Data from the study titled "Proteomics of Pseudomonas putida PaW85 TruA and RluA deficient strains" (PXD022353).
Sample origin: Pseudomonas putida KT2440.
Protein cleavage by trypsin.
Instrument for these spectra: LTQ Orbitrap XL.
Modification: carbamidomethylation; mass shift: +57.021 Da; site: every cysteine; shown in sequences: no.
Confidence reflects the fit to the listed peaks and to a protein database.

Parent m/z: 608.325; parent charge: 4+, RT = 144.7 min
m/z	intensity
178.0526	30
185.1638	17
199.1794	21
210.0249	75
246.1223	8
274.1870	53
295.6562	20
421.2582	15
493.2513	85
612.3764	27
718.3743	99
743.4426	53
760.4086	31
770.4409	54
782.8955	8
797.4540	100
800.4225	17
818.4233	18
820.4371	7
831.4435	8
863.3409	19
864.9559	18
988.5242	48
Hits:
* VAHAGGPLGAYSEVHTLPEANLVK (confidence 60%)
* anything else (confidence 40%)
Observed mass: 2429.271 Da
Peak annotations: 770.4409 (y(7)), 800.4225 (y(14)²⁺), 493.2513 (b(6)), 295.6562 (b(7)²⁺ +P), 760.4086 (b(9) +LG), 831.4435 (b(10) +A)